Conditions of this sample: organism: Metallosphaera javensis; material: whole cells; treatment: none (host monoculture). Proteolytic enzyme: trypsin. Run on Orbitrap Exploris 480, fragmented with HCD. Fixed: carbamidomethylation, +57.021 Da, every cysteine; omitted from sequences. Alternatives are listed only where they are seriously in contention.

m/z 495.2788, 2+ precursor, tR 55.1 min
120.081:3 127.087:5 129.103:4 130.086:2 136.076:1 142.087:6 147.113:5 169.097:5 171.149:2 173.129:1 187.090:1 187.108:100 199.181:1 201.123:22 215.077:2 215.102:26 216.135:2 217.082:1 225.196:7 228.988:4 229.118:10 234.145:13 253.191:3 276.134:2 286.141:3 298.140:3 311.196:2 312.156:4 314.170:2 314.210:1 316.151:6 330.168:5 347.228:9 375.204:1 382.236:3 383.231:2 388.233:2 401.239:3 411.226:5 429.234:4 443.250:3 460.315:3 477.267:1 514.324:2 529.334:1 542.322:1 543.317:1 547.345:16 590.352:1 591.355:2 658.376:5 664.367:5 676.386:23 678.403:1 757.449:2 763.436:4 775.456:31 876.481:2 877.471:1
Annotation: 147.113 is y1, 234.145 is y2, 347.228 is y3, 460.315 is y4, 547.345 is y5, 676.386 is y6, 775.456 is y7, 388.233 is y7 2+, 215.102 is b2, 314.170 is b3, 129.103 is y1-H2O, 130.086 is y1-NH3, 216.135 is y2-H2O, 529.334 is y5-H2O, 658.376 is y6-H2O, 757.449 is y7-H2O, 187.108 is a2, 173.129 is internal SL-CO, 201.123 is internal SL, 217.082 is internal ES, 229.118 is internal VE, 298.140 is internal VES-H2O, 312.156 is internal ESL-H2O, 314.210 is internal SLL, 316.151 is internal VES, 330.168 is internal ESL, 401.239 is internal SLLS, 429.234 is internal VESL, 443.250 is internal ESLL
Top candidate: DVVESLLSK
Posterior probability: 99%
Monoisotopic mass: 988.5441 Da
Matched intensity: 80%
Bond coverage: 7 of 8
Observed mass: 988.543 Da
Order taken from the database: D1-V2